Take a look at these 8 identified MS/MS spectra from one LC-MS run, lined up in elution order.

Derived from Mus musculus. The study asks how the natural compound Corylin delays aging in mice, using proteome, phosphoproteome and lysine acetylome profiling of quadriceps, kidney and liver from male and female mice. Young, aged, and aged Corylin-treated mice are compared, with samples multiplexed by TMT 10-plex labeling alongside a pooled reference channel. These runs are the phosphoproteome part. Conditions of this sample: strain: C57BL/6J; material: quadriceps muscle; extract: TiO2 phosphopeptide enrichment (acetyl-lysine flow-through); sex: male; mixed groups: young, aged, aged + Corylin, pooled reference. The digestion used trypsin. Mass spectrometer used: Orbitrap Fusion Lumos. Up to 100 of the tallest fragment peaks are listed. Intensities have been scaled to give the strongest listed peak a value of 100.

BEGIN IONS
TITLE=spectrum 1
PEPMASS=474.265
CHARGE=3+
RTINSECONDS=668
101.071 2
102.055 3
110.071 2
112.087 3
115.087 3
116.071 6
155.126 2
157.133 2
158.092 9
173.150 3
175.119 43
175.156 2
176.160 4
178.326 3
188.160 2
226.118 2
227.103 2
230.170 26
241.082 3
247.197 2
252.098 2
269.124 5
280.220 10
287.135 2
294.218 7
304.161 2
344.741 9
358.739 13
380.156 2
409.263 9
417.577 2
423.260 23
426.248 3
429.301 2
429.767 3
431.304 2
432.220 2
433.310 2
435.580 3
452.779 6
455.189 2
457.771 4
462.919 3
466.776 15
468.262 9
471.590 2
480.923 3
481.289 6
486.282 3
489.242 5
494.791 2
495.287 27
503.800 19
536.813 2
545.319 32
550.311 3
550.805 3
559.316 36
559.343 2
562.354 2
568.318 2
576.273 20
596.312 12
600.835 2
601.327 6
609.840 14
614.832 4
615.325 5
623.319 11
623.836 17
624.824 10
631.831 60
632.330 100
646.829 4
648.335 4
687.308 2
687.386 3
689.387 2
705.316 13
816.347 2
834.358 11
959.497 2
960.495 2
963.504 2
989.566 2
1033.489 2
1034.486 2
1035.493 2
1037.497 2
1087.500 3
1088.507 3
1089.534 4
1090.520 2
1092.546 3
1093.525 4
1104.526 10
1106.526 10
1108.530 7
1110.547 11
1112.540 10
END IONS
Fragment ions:
y(1)+ +R	175.119
y(2)+ +E	304.161
y(3)+ +Q	432.220
y(4)+ +G	489.242
y(5)+ +S	576.273
y(6)+ +E	705.316
y(7)+ +E	834.358
b(1)++ +(tmt)-K(tmt)	294.218
b(2)++ +E	358.739
b(3)++ +E	423.260
b(4)++ +S	466.776
b(5)+ +G	989.566
b(5)++	495.287
b(6)++ +Q	559.316
b(7)++ +E	623.836
y(1)-NH3+	158.092
y(2)-NH3+	287.135
y(6)-H2O+	687.308
y(7)-H2O+	816.347
b(4)-H2O++	457.771
b(5)-H2O++	486.282
b(6)-H2O++	550.311
b(6)-NH3++	550.805
b(7)-H2O++	614.832
b(7)-NH3++	615.325
p-H2O+++	468.262
Q immonium	101.071
E immonium	102.055
R-NH3 immonium	112.087
cleaved tag	230.170
Peptide: (tmt)-K(tmt)EESGQER - 0.99

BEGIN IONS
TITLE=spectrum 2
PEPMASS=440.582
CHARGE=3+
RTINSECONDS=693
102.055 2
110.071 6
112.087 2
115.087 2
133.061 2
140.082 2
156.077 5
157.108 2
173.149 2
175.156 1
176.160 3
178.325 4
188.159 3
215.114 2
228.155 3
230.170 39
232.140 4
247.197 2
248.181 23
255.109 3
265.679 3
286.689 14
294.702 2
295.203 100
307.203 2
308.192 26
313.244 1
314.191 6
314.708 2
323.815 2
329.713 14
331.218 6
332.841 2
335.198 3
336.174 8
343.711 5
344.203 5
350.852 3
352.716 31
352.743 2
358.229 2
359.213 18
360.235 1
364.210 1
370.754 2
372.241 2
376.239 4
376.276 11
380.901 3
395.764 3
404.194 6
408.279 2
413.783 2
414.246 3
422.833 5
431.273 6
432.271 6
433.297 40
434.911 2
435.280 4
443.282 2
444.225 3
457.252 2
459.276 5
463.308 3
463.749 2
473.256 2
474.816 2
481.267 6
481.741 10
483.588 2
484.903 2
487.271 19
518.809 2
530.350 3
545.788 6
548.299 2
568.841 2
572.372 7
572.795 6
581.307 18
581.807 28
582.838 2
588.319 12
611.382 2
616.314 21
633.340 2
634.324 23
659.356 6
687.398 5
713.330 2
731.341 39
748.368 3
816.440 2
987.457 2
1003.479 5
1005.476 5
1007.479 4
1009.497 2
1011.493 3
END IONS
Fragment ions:
y(1)+ +K(tmt)	376.276
y(2)+ +G	433.297
y(3)++ +R	295.203
y(4)++ +D	352.716
y(6)++ +QE	481.267
b(1)+ +(tmt)-E	359.213
b(2)+ +Q	487.271
b(3)+ +E	616.314
b(4)+ +D	731.341
b(5)++ +R	444.225
y(3)-NH3+	572.372
y(3)-NH3++	286.689
y(4)-NH3+	687.398
y(4)-H2O++	343.711
y(4)-NH3++	344.203
y(5)-NH3+	816.440
b(4)-H2O+	713.330
a(1)+	331.218
a(2)+	459.276
a(3)+	588.319
p-NH3+++	434.911
E immonium	102.055
R-NH3 immonium	112.087
cleaved tag	230.170
Peptide: (tmt)-EQEDRGK(tmt) - 0.98

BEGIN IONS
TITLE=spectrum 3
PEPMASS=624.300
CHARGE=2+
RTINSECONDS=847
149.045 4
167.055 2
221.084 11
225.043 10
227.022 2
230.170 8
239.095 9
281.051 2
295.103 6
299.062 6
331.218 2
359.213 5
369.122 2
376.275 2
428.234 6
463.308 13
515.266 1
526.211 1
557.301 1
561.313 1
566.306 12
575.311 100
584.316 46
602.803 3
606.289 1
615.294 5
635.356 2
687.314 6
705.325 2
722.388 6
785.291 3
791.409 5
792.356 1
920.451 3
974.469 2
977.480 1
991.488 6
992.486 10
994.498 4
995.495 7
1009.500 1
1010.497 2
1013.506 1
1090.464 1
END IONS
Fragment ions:
y(1)+ +K(tmt)	376.275
y(2)+ +S	463.308
y(4)+ +GD	635.356
y(5)+ +S	722.388
b(1)+ +(tmt)-E	359.213
b(2)+ +S(ph)	526.211
b(5)+ +SGD	785.291
y(3)-NH3+	561.313
y(6)-H3PO4+	791.409
b(2)-H3PO4+	428.234
b(3)-H3PO4+	515.266
b(5)-H3PO4+	687.314
a(1)+	331.218
p-H3PO4++	575.311
p-H2O++	615.294
cleaved tag	230.170
Peptide: (tmt)-ES(ph)SGDSK(tmt) - 0.99

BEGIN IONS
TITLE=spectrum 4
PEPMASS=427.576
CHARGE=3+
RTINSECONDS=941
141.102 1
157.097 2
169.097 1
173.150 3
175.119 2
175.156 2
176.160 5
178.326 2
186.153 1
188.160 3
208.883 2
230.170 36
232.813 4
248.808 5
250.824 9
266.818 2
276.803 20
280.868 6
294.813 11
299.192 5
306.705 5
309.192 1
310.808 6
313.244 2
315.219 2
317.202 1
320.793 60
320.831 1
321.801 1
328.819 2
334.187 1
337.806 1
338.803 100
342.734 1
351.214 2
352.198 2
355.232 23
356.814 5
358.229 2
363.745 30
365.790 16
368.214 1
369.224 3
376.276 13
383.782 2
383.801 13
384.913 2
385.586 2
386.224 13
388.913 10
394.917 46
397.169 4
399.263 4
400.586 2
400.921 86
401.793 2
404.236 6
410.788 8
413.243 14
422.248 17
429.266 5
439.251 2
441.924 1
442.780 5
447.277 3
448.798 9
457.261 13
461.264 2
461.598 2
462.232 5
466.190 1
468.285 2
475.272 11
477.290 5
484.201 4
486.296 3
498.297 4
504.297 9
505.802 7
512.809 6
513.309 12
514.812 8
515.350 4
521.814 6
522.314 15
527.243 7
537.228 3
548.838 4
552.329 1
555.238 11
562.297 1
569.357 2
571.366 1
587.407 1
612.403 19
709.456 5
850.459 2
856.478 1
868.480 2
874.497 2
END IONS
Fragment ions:
y(1)+ +K(tmt)	376.276
y(3)++ +PR	315.219
y(4)++ +P	363.745
y(5)++ +A	399.263
y(6)++ +S	442.780
b(1)+ +(tmt)-S(ph)	397.169
b(2)+ +S	484.201
b(3)+ +A	555.238
y(2)-NH3+	515.350
y(3)-NH3+	612.403
y(3)-NH3++	306.705
y(4)-NH3+	709.456
y(4)-NH3++	355.232
b(2)-H3PO4+	386.224
b(2)-H2O+	466.190
b(3)-H3PO4+	457.261
b(3)-H2O+	537.228
b(6)-H3PO4++	404.236
a(3)+	527.243
p-H3PO4+++	394.917
int. PPR	351.214
int. APPR	422.248
cleaved tag	230.170
Peptide: (tmt)-S(ph)SAPPRK(tmt) - 0.95

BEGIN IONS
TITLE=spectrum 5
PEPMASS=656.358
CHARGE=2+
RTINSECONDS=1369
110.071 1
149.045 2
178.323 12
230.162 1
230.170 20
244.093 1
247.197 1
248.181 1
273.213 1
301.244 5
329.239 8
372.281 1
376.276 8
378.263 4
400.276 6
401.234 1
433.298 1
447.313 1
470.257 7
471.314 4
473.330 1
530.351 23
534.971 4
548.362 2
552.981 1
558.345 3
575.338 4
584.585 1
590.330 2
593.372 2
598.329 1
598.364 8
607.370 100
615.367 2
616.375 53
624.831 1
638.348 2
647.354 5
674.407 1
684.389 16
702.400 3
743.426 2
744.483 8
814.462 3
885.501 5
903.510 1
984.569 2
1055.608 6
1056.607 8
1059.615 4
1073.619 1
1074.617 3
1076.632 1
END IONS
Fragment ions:
y(1)+ +K(tmt)	376.276
y(2)+ +G	433.298
y(3)+ +P	530.351
b(1)+ +(tmt)-V	329.239
b(2)+ +A	400.276
b(3)+ +A	471.314
b(4)+ +S	558.345
b(5)+ +G	615.367
y(6)-H3PO4+	743.426
y(7)-H3PO4+	814.462
y(8)-H3PO4+	885.501
b(6)-H3PO4+	684.389
a(1)+	301.244
a(2)+	372.281
p-H3PO4++	607.370
p-H2O++	647.354
cleaved tag	230.170
Peptide: (tmt)-VAASGS(ph)PGK(tmt) - 0.98

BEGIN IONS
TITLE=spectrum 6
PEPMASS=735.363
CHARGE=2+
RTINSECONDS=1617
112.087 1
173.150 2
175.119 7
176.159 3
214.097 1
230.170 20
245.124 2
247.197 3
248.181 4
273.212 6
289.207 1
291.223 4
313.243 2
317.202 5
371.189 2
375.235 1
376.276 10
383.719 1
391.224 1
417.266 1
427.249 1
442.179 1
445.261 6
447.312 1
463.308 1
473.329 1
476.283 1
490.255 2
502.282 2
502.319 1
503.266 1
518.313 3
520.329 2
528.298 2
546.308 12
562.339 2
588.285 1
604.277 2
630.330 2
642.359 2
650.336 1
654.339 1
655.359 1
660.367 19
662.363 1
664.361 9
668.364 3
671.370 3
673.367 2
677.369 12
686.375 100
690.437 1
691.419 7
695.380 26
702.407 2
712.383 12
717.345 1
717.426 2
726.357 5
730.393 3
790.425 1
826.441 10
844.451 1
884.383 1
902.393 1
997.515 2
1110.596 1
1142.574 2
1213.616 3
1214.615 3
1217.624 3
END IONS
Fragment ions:
y(1)+ +R	175.119
y(3)+ +LS	375.235
y(4)+ +T	476.283
y(6)+ +PS	660.367
b(1)+ +(tmt)-S	317.202
b(2)+ +Q	445.261
b(3)+ +T	546.308
y(2)-NH3+	245.124
y(6)-H2O+	642.359
y(8)-H3PO4+	826.441
b(2)-H2O+	427.249
b(3)-H2O+	528.298
b(5)-H3PO4+	712.383
b(8)-H3PO4+	997.515
b(9)-H3PO4+	1110.596
a(1)+	289.207
a(2)+	417.266
a(3)+	518.313
p-H3PO4++	686.375
p-H2O++	726.357
R-NH3 immonium	112.087
cleaved tag	230.170
Peptide: (tmt)-SQTPS(ph)PSTLSR - 0.90

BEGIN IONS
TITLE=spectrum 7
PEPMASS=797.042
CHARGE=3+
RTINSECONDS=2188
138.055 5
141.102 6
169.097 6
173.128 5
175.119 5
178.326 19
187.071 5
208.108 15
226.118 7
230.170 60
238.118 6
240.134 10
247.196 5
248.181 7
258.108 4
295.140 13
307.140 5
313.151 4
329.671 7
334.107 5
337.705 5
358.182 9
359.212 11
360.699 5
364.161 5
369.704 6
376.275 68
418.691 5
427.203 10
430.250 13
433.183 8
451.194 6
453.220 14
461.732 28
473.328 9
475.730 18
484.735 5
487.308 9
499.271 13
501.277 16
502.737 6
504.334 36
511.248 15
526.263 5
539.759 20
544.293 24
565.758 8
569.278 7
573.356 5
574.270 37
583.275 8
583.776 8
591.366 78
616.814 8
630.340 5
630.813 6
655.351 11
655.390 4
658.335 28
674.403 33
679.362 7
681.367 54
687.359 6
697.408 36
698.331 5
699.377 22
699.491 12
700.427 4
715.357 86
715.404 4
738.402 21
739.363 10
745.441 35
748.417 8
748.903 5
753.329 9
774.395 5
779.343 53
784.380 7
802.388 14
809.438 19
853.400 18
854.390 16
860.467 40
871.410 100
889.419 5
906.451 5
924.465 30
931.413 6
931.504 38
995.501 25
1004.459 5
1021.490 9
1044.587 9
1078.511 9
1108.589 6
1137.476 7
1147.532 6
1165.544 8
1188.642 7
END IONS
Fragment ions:
y(1)+ +K(tmt)	376.275
y(2)+ +Q	504.334
y(3)+ +S	591.366
y(4)+ +M(ox)	738.402
y(4)++	369.704
y(5)+ +A	809.438
y(6)+ +D	924.465
y(7)+ +A	995.501
y(8)+ +L	1108.589
b(1)+ +(tmt)-E	359.212
b(2)+ +A	430.250
b(3)+ +N	544.293
b(4)+ +N	658.335
b(5)+ +G	715.357
b(6)+ +S	802.388
b(9)+ +S(ph)PA	1137.476
y(2)-NH3+	487.308
y(3)-H2O+	573.356
y(4)-CH4SO+	674.403
y(4)-CH4SO++	337.705
y(4)-H2O++	360.699
y(5)-CH4SO+	745.441
y(6)-CH4SO+	860.467
y(6)-H2O+	906.451
y(7)-CH4SO+	931.504
y(8)-CH4SO+	1044.587
y(10)-CH4SO+	1188.642
b(5)-NH3+	698.331
b(6)-H2O+	784.380
b(7)-H3PO4+	871.410
a(4)+	630.340
a(5)+	687.359
a(6)+	774.395
int. PAG	226.118
int. ADA	258.108
int. PAGS	313.151
int. DAM(ox)	334.107
cleaved tag	230.170
Peptide: (tmt)-EANNGSS(ph)PAGSLADAM(ox)SQK(tmt) - 0.95

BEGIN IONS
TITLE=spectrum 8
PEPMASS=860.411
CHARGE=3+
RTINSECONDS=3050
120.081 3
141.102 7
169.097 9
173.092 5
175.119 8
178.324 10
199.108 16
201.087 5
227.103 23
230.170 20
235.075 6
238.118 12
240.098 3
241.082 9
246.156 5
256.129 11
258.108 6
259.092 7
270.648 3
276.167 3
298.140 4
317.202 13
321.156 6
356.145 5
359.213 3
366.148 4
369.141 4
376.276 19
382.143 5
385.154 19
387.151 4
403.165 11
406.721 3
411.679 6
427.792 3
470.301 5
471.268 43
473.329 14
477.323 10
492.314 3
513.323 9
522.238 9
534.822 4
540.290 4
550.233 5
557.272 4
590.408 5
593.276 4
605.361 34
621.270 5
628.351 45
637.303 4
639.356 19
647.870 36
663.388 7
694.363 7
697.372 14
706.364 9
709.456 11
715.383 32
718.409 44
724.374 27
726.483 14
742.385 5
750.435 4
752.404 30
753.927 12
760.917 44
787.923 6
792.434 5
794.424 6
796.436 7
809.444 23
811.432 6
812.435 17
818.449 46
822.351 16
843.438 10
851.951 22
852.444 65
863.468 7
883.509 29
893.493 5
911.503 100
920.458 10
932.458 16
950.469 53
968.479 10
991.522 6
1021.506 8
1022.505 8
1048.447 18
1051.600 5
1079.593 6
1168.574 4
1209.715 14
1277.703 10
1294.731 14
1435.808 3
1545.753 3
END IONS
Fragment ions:
y(1)+ +R	175.119
y(2)+ +A	246.156
y(5)+ +PGA	471.268
y(8)+ +PSS(ph)	822.351
y(8)++	411.679
y(10)+ +PE	1048.447
b(1)+ +(tmt)-S	317.202
b(3)+ +PV	513.323
b(4)+ +D	628.351
b(5)+ +S	715.383
b(6)+ +P	812.435
b(7)+ +V	911.503
b(9)+ +PA	1079.593
y(6)-H3PO4+	540.290
y(6)-H3PO4++	270.648
y(8)-H3PO4+	724.374
y(8)-NH3++	403.165
y(10)-H3PO4+	950.469
y(11)-H3PO4+	1021.506
y(12)-H3PO4+	1168.574
b(5)-H2O+	697.372
b(6)-H2O+	794.424
b(7)-H2O+	893.493
a(7)+	883.509
a(9)+	1051.600
int. PAS-H2O	238.118
int. PAS	256.129
int. APE	298.140
int. M(ox)FA	366.148
int. SM(ox)F	382.143
int. PASM(ox)F	550.233
int. PASM(ox)FA	621.270
F immonium	120.081
cleaved tag	230.170
y(11)-H3PO4+ isotope	1022.505
Peptide: (tmt)-SPVDSPVPASM(ox)FAPEPSS(ph)PGAAR - 0.95; else (tmt)-SPVDSPVPASM(ox)FAPEPS(ph)SPGAAR - 0.05